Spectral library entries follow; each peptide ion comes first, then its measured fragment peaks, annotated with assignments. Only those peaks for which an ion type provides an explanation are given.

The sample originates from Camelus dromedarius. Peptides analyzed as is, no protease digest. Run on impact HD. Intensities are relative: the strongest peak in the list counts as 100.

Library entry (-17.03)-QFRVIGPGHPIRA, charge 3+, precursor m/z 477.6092
peak 297.180 / 5 (y5 2+)
peak 374.213 / 4 (y7 2+)
peak 398.186 / 7 (b3-NH3)
peak 402.731 / 4 (y8 2+)
peak 439.265 / 5 (y4-NH3)
peak 456.296 / 100 (y4)
peak 514.283 / 14 (b4)
peak 593.363 / 6 (y5)
peak 650.383 / 11 (y6)
peak 684.387 / 20 (b6)
peak 838.468 / 48 (b8)
Estimated probability: 99%

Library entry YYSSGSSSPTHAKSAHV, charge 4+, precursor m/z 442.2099
peak 255.145 / 4 (y2)
peak 299.138 / 15 (a2)
peak 316.507 / 11 (y9 3+)
peak 327.134 / 6 (b2)
peak 375.206 / 21 (y7 2+)
peak 413.215 / 5 (y4)
peak 465.252 / 7 (y9-H2O 2+)
peak 474.257 / 100 (y9 2+)
peak 508.769 / 5 (y10-H2O 2+)
peak 517.774 / 28 (y10 2+)
peak 541.311 / 7 (y5)
peak 552.285 / 5 (y11-H2O 2+)
peak 561.292 / 18 (y11 2+)
peak 612.348 / 13 (y6)
peak 749.405 / 8 (y7)
peak 850.455 / 25 (y8)
Estimated probability: 99%

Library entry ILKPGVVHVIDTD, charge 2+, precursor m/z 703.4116
peak 242.186 / 10 (LK internal)
peak 355.273 / 9 (b3)
peak 422.776 / 40 (b8 2+)
peak 463.208 / 12 (y4)
peak 465.254 / 8 (HVID internal)
peak 472.312 / 43 (b9 2+)
peak 490.279 / 30 (PGVVH internal)
peak 526.280 / 21 (y10 2+)
peak 528.854 / 20 (b10 2+)
peak 581.323 / 21 (y11-H2O 2+)
peak 586.371 / 37 (b11 2+)
peak 589.352 / 31 (PGVVHV internal)
peak 590.330 / 88 (y11 2+)
peak 646.873 / 12 (y12 2+)
peak 694.405 / 9 (prec-H2O 2+)
peak 699.336 / 35 (y6)
peak 798.406 / 9 (y7)
peak 816.548 / 11 (a8)
peak 844.545 / 9 (b8)
peak 943.618 / 12 (b9)
peak 1051.554 / 100 (y10)
peak 1179.653 / 11 (y11)
peak 1272.782 / 17 (b12)
Estimated probability: 99%

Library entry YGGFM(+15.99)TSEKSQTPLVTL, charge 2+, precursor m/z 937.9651
peak 310.212 / 9 (PLV internal)
peak 332.218 / 5 (y3)
peak 411.259 / 10 (TPLV internal)
peak 542.355 / 50 (y5)
peak 572.219 / 9 (b5)
peak 643.406 / 7 (y6)
peak 658.290 / 9 (b12-H2O 2+)
peak 667.295 / 19 (b12 2+)
peak 673.275 / 6 (b6)
peak 706.820 / 14 (b13-H2O 2+)
peak 715.822 / 26 (b13 2+)
peak 763.357 / 27 (b14-H2O 2+)
peak 772.363 / 80 (b14 2+)
peak 812.892 / 43 (b15-H2O 2+)
peak 821.897 / 100 (b15 2+)
peak 863.417 / 26 (b16-H2O 2+)
peak 872.424 / 39 (b16 2+)
peak 889.346 / 5 (b8)
peak 905.972 / 5 (prec-CH4SO 2+)
peak 928.965 / 18 (prec-H2O 2+)
peak 1232.531 / 5 (b11)
peak 1333.582 / 18 (b12)
Estimated probability: 99%